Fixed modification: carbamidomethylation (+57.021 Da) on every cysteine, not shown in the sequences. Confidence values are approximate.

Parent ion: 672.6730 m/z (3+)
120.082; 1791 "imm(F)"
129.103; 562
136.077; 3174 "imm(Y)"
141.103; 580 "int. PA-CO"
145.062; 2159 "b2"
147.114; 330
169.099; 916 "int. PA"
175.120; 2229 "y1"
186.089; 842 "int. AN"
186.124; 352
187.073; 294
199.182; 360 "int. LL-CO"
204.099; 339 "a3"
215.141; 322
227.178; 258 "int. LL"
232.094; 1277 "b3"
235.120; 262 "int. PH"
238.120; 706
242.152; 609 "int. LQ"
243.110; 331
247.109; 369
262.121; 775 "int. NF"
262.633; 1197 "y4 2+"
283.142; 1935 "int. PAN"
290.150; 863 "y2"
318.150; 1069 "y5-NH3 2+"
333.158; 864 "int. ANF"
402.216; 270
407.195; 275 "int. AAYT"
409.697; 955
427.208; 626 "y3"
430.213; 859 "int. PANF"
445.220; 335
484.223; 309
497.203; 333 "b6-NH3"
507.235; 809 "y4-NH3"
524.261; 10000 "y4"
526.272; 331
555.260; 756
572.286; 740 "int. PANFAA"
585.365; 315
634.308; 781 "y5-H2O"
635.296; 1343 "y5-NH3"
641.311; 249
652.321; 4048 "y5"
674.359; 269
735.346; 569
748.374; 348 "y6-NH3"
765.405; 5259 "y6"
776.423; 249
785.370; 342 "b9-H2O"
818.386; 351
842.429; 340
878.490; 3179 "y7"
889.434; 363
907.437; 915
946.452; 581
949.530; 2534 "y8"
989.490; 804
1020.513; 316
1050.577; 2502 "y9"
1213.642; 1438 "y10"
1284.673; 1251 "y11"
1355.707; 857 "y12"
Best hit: SGSPANFAAYTALLQPHDR (confident)
Modified residues: none
Molecular formula: C89H134N26O28
Precursor mass error: +5.5 ppm
Share of listed intensity explained: 84%
Backbone bonds with an ion: 14 of 18
Cleavage: one end was not made by the enzyme

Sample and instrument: Source species: Arabidopsis thaliana. Conditions of this sample: strain: Col-0; genotype: wild type; material: seedlings (cotyledons); treatment: lincomycin; time: 6 days after sowing; extract: soluble protein fraction. The proteins underwent trypsin digestion. The peptides were measured on Q Exactive.